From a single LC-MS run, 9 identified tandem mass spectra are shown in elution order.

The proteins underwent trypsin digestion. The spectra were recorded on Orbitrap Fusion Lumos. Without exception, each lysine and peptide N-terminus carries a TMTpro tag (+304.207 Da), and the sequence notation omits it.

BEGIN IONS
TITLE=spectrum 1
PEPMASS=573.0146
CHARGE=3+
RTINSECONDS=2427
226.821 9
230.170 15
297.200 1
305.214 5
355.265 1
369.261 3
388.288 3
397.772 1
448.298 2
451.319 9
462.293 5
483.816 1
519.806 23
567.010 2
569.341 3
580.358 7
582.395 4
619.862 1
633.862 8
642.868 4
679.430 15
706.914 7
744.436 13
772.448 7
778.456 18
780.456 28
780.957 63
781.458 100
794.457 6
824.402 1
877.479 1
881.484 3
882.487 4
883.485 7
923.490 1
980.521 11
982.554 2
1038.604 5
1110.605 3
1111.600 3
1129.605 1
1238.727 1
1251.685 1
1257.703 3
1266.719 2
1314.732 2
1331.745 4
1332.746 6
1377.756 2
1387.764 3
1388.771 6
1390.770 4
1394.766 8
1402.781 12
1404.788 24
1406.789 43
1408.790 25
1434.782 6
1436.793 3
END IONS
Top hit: KGEDVEK
How sure: confident, 99%
Neutral mass: 1716.022 Da
Annotation: b4^2 = 519.806 | y3 = 679.430 | y6 = 980.521 | y1 = 451.319 | b6^2 = 633.862 | y2 = 580.358 | y4 = 794.457 | b3^2 = 462.293 | whole tag = 305.214 | b4 = 1038.604 | b1^2 = 369.261 | b5^2 = 569.341 | parent-18^3 = 567.010 | b6 = 1266.719 | b2^2 = 397.772 | y5 = 923.490 | a6 = 1238.727

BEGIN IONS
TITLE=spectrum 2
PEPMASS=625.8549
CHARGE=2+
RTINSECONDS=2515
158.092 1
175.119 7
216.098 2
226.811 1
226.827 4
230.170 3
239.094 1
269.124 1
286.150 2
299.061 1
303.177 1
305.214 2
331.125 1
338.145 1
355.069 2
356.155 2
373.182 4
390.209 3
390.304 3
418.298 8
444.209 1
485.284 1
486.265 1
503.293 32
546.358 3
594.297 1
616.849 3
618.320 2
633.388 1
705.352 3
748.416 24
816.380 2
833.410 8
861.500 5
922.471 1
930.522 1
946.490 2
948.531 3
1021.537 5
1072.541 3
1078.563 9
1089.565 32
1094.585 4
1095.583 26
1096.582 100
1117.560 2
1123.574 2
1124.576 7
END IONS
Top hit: IQSDISQR
How sure: confident, 99%
Neutral mass: 1249.695 Da
Annotation: y4 = 503.293 | b4 = 748.416 | b1 = 418.298 | y7 = 833.410 | y1 = 175.119 | b5 = 861.500 | y3-17 = 373.182 | b6 = 948.531 | a1 = 390.304 | b2 = 546.358 | parent-18^2 = 616.849 | y6 = 705.352 | y3 = 390.209 | whole tag = 305.214 | y2-17 = 286.150 | y7-17 = 816.380 | y5 = 618.320 | b3 = 633.388 | b6-18 = 930.522 | int. QSD = 331.125 | y1-17 = 158.092 | y2 = 303.177 | y4-17 = 486.265 | y4-18 = 485.284 | int. QSDI = 444.209

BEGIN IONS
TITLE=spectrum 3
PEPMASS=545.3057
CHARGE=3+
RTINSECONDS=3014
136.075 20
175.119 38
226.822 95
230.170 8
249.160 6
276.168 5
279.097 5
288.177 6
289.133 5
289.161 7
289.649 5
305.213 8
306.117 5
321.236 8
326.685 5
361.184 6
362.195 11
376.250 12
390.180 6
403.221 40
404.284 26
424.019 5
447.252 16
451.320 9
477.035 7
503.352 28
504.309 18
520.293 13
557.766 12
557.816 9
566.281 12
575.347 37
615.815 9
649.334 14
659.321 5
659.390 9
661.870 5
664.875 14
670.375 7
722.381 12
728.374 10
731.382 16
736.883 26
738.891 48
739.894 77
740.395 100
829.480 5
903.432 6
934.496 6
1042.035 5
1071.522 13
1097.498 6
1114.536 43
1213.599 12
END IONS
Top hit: VVPNDREITMR
How sure: confident, 99%
Neutral mass: 1632.895 Da
Annotation: y9-17 = 1114.536 | y6^2 = 403.221 | y1 = 175.119 | b2 = 503.352 | b1 = 404.284 | y5 = 649.334 | b9^2 = 664.875 | y4 = 520.293 | y9-17^2 = 557.766 | y9^2 = 566.281 | y10-17 = 1213.599 | b7^2 = 557.816 | y10^2 = 615.815 | whole tag = 305.213 | y7-17 = 903.432 | y3-17 = 390.180 | b5 = 829.480 | y2-17 = 289.133

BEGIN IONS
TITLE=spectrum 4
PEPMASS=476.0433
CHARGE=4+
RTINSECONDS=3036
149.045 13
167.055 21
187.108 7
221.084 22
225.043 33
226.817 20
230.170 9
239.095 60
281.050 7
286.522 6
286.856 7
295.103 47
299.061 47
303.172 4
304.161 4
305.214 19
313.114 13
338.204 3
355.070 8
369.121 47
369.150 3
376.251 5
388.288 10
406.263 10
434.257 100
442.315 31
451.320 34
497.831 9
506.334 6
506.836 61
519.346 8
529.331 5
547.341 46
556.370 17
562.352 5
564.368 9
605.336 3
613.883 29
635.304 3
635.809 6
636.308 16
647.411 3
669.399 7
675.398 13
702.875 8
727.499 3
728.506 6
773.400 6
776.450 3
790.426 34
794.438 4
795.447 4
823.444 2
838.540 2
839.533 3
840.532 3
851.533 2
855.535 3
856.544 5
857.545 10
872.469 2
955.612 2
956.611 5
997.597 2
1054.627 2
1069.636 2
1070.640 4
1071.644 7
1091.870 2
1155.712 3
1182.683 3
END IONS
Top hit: EIQDVEKK
How sure: confident, 99%
Neutral mass: 1900.144 Da
Annotation: b1 = 434.257 | y3^2 = 506.836 | b2 = 547.341 | b4 = 790.426 | y1 = 451.320 | y2^2 = 442.315 | y5^2 = 613.883 | whole tag = 305.214 | y4^2 = 556.370 | b3 = 675.398 | a1 = 406.263 | y3-18^2 = 497.831 | a2 = 519.346 | y6-17^2 = 669.399 | b4-17 = 773.400 | b2-18 = 529.331 | int. EK = 562.352 | a3 = 647.411 | int. DVEK = 776.450 | b5-17 = 872.469

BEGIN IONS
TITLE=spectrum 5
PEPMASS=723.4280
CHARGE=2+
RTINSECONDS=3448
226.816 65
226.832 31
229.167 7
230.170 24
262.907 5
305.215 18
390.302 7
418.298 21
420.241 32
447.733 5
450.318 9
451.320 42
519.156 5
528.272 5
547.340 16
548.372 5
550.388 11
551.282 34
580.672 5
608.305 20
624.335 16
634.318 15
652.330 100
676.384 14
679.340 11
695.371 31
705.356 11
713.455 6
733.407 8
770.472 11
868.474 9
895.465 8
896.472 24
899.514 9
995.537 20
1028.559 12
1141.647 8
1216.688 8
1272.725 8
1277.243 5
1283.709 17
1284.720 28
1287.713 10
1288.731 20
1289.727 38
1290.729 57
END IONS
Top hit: LEEGYVK
How sure: confident, 99%
Neutral mass: 1444.841 Da
Annotation: y1 = 451.320 | b5 = 896.472 | b1 = 418.298 | b6 = 995.537 | whole tag = 305.215 | b2 = 547.340 | b3 = 676.384 | y6 = 1028.559 | y2 = 550.388 | y4 = 770.472 | a5 = 868.474 | y5 = 899.514 | b4 = 733.407 | a1 = 390.302 | y3 = 713.455

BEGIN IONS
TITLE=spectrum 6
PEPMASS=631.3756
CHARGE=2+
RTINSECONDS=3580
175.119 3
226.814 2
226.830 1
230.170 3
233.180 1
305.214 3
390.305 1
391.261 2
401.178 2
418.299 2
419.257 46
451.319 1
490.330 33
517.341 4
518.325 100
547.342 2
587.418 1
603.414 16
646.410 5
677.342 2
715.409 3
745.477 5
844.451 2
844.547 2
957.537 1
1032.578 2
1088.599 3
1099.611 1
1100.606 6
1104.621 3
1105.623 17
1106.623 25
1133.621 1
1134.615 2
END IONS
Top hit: LEVVVNER
How sure: fairly confident, 90%
Neutral mass: 1260.737 Da
Annotation: b4 = 745.477 | b3 = 646.410 | y1 = 175.119 | y6 = 715.409 | whole tag = 305.214 | y7 = 844.451 | b2 = 547.342 | b5 = 844.547 | y3-17 = 401.178 | b1 = 418.299 | a1 = 390.305

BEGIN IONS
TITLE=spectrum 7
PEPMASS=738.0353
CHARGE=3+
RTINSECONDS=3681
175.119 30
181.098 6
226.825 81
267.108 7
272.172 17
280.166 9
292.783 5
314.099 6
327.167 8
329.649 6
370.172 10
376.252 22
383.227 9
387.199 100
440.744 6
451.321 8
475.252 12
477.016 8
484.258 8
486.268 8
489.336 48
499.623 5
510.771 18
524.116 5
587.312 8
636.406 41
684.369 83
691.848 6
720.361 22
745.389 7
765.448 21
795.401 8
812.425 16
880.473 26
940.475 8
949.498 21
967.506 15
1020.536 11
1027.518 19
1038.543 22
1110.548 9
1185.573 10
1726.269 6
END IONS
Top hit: ALFEDSAM(ox)SQQPTVPDR
How sure: confident, 99%
Neutral mass: 2211.084 Da
Annotation: y3 = 387.199 | y6 = 684.369 | b2 = 489.336 | b3 = 636.406 | y1 = 175.119 | b5 = 880.473 | b7 = 1038.543 | b1 = 376.252 | b4 = 765.448 | b6-18 = 949.498 | y9 = 1027.518 | y7 = 812.425 | b6 = 967.506 | b7-18 = 1020.536 | y3-17 = 370.172 | b8 = 1185.573 | y10-64 = 1110.548 | y7-17 = 795.401 | y4 = 486.268 | y5 = 587.312 | int. QPT = 327.167

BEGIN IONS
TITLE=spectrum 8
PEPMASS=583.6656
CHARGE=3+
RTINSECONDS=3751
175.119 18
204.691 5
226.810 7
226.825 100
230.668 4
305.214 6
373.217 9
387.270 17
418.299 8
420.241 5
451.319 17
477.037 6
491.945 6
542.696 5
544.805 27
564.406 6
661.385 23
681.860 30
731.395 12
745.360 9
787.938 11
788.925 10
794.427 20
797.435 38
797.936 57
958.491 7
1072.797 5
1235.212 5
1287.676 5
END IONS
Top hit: IQDLTERSDVLR
How sure: confident, 99%
Neutral mass: 1747.975 Da
Annotation: b9^2 = 681.860 | y9^2 = 544.805 | b3 = 661.385 | y1 = 175.119 | y3 = 387.270 | b10^2 = 731.395 | b11^2 = 787.938 | y6^2 = 373.217 | b1 = 418.299 | y8-17 = 958.491 | whole tag = 305.214

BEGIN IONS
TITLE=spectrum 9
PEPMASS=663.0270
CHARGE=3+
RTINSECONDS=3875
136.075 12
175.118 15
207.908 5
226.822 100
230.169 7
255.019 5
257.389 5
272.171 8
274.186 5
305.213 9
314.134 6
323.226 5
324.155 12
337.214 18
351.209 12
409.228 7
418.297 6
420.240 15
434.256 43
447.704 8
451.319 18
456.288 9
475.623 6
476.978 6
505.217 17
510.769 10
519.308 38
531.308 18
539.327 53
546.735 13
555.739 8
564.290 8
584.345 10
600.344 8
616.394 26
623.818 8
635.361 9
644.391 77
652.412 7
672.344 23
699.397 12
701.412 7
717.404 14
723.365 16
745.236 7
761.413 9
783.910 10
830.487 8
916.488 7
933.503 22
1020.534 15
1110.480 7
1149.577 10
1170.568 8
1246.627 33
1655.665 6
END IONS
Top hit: EPLPPESPLWQHPR
How sure: confident, 99%
Neutral mass: 1986.059 Da
Annotation: b3 = 644.391 | b1 = 434.256 | y10 = 1246.627 | a3 = 616.394 | y11^2 = 672.344 | y7 = 933.503 | b2 = 531.308 | y5 = 723.365 | y1 = 175.118 | y8 = 1020.534 | int. PPE = 324.155 | y9 = 1149.577 | y8^2 = 510.769 | whole tag = 305.213 | y10^2 = 623.818 | y2 = 272.171 | y3 = 409.228 | int. PES = 314.134